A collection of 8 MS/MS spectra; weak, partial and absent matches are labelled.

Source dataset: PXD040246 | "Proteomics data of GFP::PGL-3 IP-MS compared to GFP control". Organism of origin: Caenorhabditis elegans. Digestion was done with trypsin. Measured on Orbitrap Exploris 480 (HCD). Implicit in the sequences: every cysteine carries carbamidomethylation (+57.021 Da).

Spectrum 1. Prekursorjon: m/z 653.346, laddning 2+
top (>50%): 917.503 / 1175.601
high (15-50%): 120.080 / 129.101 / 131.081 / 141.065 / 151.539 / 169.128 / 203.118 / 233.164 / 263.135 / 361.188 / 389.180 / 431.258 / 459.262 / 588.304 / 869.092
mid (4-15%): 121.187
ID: no peptide assigned

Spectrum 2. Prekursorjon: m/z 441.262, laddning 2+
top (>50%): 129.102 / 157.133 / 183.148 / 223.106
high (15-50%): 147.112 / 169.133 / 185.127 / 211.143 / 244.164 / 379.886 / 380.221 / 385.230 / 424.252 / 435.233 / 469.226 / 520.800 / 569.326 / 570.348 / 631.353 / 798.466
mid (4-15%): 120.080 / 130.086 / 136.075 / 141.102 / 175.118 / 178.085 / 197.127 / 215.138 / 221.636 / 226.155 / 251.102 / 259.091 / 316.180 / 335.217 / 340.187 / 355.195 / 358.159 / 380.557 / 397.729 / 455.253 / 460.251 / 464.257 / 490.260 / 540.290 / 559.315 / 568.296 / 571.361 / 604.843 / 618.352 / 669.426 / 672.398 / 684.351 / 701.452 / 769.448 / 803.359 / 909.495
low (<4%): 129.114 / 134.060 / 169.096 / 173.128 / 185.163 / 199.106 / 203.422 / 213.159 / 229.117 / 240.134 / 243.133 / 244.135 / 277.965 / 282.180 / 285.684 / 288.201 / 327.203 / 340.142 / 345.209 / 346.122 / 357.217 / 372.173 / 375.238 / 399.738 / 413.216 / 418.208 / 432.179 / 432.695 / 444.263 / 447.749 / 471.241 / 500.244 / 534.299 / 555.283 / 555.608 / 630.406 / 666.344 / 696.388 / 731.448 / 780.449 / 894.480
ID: no peptide assigned

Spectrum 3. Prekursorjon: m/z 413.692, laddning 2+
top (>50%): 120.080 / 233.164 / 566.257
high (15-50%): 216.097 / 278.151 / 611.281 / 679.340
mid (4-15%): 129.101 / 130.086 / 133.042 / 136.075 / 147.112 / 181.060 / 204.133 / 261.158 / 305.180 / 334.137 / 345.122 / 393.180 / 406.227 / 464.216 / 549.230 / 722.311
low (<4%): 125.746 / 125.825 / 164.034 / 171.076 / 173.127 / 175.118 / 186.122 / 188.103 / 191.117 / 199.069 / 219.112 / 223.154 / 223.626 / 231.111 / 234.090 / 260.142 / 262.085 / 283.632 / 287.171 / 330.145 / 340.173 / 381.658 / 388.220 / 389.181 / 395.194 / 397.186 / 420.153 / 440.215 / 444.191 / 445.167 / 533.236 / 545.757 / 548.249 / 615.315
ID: SQFADMK (probable)
Annotated peaks: 120.08 F immonium, 129.10 y_1-H2O, 130.09 y_1-NH3, 147.11 y_1, 188.10 a_2, 191.12 int FA-CO, 199.07 b_2-NH3, 216.10 b_2, 219.11 int FA, 260.14 y_2-H2O, 278.15 y_2, 334.14 int FAD, 393.18 y_3, 464.22 y_4, 549.23 b_5, 611.28 y_5, 722.31 y_6-NH3

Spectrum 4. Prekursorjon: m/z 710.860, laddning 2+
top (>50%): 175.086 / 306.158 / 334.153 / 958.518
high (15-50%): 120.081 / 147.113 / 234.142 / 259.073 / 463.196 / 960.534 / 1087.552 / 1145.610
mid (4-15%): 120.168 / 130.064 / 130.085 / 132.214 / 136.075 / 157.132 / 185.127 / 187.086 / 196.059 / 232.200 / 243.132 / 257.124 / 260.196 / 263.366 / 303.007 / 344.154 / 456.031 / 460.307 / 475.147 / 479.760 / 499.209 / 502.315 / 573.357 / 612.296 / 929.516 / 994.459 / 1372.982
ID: FWEPTNGEIISK (likely)
Annotated peaks: 120.08 F immonium, 130.09 y_1-NH3, 147.11 y_1, 234.14 y_2, 243.13 int EI, 306.16 a_2, 334.15 b_2, 460.31 y_4, 463.20 b_3, 479.76 y_9^2, 499.21 int PTNGE, 612.30 int PTNGEI, 958.52 y_9, 1087.55 y_10

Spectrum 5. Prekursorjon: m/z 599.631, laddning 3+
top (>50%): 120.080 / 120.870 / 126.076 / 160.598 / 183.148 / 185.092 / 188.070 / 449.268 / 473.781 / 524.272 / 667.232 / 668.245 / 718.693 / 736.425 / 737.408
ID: QEM[+15.9949]DFPSPLLVFTEK (probable)
Annotated peaks: 120.08 F immonium, 473.78 y_8^2, 524.27 y_4, 667.23 b_5, 736.43 y_6

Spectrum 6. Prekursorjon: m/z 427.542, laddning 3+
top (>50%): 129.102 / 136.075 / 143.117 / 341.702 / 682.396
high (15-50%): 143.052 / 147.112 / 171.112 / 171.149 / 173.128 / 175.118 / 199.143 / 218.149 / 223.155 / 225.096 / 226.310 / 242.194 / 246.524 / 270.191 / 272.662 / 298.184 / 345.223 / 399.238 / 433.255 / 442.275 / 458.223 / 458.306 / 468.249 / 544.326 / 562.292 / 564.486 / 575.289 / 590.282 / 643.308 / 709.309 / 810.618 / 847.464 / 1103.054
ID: RLYEEDQEAK (probable)
Annotated peaks: 129.10 y_1-H2O, 136.08 Y immonium, 147.11 y_1, 218.15 y_2, 242.19 a_2, 270.19 b_2, 433.26 b_3, 458.22 y_4-NH3, 562.29 b_4, 590.28 y_5

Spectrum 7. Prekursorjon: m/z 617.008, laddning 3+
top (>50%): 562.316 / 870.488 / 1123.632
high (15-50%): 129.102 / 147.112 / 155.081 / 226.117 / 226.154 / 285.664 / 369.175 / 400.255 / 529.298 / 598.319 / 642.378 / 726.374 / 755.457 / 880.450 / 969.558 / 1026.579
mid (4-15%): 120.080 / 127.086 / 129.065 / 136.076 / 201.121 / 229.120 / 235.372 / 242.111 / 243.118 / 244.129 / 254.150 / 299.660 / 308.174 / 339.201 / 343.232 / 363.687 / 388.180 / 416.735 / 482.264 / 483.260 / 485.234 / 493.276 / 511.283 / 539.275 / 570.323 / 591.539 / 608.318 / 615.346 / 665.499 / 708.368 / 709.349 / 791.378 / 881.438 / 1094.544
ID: unknown

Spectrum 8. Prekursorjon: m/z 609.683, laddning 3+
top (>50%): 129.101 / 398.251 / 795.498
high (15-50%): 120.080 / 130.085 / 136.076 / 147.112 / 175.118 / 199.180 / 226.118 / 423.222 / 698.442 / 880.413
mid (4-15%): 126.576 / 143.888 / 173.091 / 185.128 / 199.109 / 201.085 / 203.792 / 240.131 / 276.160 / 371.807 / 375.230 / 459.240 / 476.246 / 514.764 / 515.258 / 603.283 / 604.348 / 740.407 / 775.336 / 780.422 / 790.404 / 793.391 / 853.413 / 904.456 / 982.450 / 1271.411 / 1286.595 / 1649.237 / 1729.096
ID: TGNKFELNKPPIILDK (probable)
Annotated peaks: 120.08 F immonium, 129.10 y_1-H2O, 130.09 y_1-NH3, 147.11 y_1, 398.25 y_7^2, 698.44 y_6, 790.40 b_7, 795.50 y_7, 904.46 b_8